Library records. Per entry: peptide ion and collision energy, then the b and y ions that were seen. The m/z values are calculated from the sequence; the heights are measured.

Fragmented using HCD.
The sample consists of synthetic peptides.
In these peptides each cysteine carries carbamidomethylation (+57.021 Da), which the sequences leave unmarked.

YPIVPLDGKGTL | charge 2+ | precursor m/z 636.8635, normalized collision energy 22
132.102|1.01 y(1)
233.150|0.59 y(2)
261.123|11.15 b(2)
290.171|1.12 y(3)
374.207|24.06 b(3)
400.729|7.57 y(8)++
418.266|0.40 y(4)
450.263|0.98 y(9)++
473.276|66.85 b(4)
475.287|4.95 y(5)
492.282|0.85 b(9)++
506.806|1.18 y(10)++
520.792|0.98 b(10)++
555.332|24.30 y(11)++
570.329|0.62 b(5)
571.316|9.63 b(11)++
590.314|2.35 y(6)
683.413|1.19 b(6)
703.398|1.40 y(7)
798.440|3.62 b(7)
800.451|100.00 y(8)
855.461|0.33 b(8)
899.520|16.92 y(9)
983.556|1.53 b(9)
1012.604|9.91 y(10)
1040.578|0.79 b(10)
1109.656|0.92 y(11)
1141.625|0.29 b(11)

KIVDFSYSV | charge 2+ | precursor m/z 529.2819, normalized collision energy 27
118.086|43.04 y(1)
205.118|100.00 y(2)
242.186|3.05 b(2)
341.255|11.28 b(3)
368.182|6.13 y(3)
455.214|3.68 y(4)
456.282|5.62 b(4)
470.742|16.16 b(8)++
603.350|15.23 b(5)
690.382|37.23 b(6)
853.445|84.77 b(7)
940.477|52.54 b(8)

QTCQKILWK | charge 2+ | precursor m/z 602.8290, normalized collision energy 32
147.113|78.76 y(1)
230.114|11.50 b(2)
333.192|100.00 y(2)
390.144|14.66 b(3)
408.261|1.28 y(6)++
446.276|42.26 y(3)
488.276|16.06 y(7)++
518.203|4.36 b(4)
529.776|7.70 b(8)++
538.800|14.51 y(8)++
559.360|22.14 y(4)
646.298|3.80 b(5)
687.455|21.34 y(5)
759.382|7.84 b(6)
815.514|10.95 y(6)
872.466|10.86 b(7)
975.544|23.72 y(7)
1058.545|5.96 b(8)
1076.592|7.18 y(8)

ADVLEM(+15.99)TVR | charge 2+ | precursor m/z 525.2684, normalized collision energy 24
175.119|9.37 y(1)
187.071|16.87 b(2)
274.187|4.87 y(2)
286.140|61.13 b(3)
326.160|1.72 y(5)++
375.235|8.53 y(3)
382.702|18.82 y(6)++
399.224|11.81 b(4)
432.236|44.48 y(7)++
489.750|4.07 y(8)++
522.270|25.17 y(4)
528.266|4.72 b(5)
651.313|100.00 y(5)
675.302|1.98 b(6)
764.397|91.21 y(6)
776.349|1.22 b(7)
863.466|18.66 y(7)
875.418|1.12 b(8)
978.492|2.70 y(8)

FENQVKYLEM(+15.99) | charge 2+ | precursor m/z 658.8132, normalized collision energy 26
166.053|100.00 y(1)
277.118|55.13 b(2)
295.096|30.59 y(2)
391.161|15.72 b(3)
408.180|21.33 y(3)
455.227|1.04 b(7)++
463.736|1.05 y(7)++
519.220|26.64 b(4)
520.758|14.83 y(8)++
571.243|12.84 y(4)
576.290|4.02 b(9)++
585.279|4.27 y(9)++
618.288|34.47 b(5)
699.338|66.46 y(5)
798.407|47.14 y(6)
909.446|21.14 b(7)
926.465|14.71 y(7)
1022.531|38.33 b(8)
1040.508|49.76 y(8)
1151.573|44.31 b(9)
1169.551|5.30 y(9)

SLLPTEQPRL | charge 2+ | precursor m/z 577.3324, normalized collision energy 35
132.102|0.51 y(1)
201.123|40.48 b(2)
288.203|0.56 y(2)
314.207|2.89 b(3)
372.206|0.47 y(6)++
385.256|8.64 y(3)
411.260|0.19 b(4)
420.732|38.09 y(7)++
477.274|3.37 y(8)++
513.314|10.24 y(4)
642.357|15.50 y(5)
743.405|27.71 y(6)
840.457|100.00 y(7)
953.541|8.14 y(8)

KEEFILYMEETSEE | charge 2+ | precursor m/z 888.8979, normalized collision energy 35
148.060|73.88 y(1)
258.145|32.91 b(2)
277.103|26.76 y(2)
364.135|33.84 y(3)
387.187|26.86 b(3)
462.247|8.81 b(7)++
465.183|19.40 y(4)
534.256|29.22 b(4)
647.340|100.00 b(5)
723.268|8.86 y(6)
760.424|97.07 b(6)
923.487|89.75 b(7)
1054.528|48.83 b(8)
1183.570|25.81 b(9)
1312.613|11.63 b(10)

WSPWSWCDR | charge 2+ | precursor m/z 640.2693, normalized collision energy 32
175.119|16.70 y(1)
274.119|14.78 b(2)
290.146|3.55 y(2)
362.148|0.49 y(5)++
371.171|8.17 b(3)
450.177|12.02 y(3)
455.187|3.42 y(6)++
503.714|97.27 y(7)++
547.230|5.20 y(8)++
557.251|1.03 b(4)
636.256|23.39 y(4)
723.288|100.00 y(5)
909.367|50.98 y(6)
990.393|0.69 b(7)
1006.420|76.03 y(7)
1093.452|13.11 y(8)

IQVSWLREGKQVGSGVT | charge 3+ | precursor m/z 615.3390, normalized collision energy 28
120.066|20.51 y(1)
219.134|1.88 y(2)
242.150|59.72 b(2)
341.218|8.04 b(3)
420.209|3.32 y(5)
428.250|1.26 b(4)
519.277|2.60 y(6)
535.293|0.67 b(9)++
559.302|1.55 y(11)++
614.330|3.28 b(5)
615.844|5.46 y(12)++
647.336|1.52 y(7)
663.370|2.84 b(11)++
708.883|6.46 y(13)++
727.414|1.18 b(6)
741.415|0.82 b(13)++
752.399|34.16 y(14)++
775.431|1.27 y(8)
784.931|1.08 b(14)++
801.934|100.00 y(15)++
813.442|9.44 b(15)++
832.452|0.93 y(9)
862.976|6.31 b(16)++
865.963|24.85 y(16)++
1069.579|1.00 b(9)
1117.596|1.02 y(11)

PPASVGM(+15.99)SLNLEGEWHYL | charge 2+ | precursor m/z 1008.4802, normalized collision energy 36
195.113|15.97 b(2)
266.150|49.07 b(3)
295.165|14.53 y(2)
353.182|68.65 b(4)
432.224|100.00 y(3)
452.250|52.15 b(5)
656.307|13.04 b(7)
804.367|15.87 y(6)
933.410|13.90 y(7)
970.466|22.99 b(10)
1360.653|17.64 y(11)
1398.657|53.76 b(14)
1584.736|15.89 b(15)